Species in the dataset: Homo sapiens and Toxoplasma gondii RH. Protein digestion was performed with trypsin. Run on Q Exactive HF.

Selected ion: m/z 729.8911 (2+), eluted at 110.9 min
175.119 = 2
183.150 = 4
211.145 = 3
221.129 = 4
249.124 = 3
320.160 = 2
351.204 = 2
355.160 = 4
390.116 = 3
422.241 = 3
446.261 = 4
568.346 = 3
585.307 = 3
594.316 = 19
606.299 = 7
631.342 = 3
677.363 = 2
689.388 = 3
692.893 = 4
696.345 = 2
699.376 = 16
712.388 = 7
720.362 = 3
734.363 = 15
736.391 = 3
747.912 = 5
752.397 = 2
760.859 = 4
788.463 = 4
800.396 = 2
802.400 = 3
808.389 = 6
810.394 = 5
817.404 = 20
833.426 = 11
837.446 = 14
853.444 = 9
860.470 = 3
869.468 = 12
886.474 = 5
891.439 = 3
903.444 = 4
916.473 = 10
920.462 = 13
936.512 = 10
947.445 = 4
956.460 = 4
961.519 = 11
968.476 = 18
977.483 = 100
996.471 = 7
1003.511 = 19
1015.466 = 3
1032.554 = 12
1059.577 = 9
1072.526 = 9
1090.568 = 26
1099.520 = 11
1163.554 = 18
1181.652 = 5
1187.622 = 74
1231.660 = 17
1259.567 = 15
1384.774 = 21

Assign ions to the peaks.
y1 = 175.12, int(LP-CO) = 183.15, int(LP) = 211.15, b4-H2O = 351.20, y11-H2O 2+ = 585.31, y11 2+ = 594.32, y5 = 606.30, y6 = 734.36, y7 = 833.43, y8 = 920.46, y9 = 977.48, y10 = 1090.57, y11 = 1187.62

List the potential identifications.
* GTLPIGSVQSGWTR, probability 0.99
Probably co-isolated: FFC(+57.02)SVGEDELVR/2 at m/z 729.34, with y5 = 631.34, y7 = 817.40, y8 = 916.47, y9 = 1003.51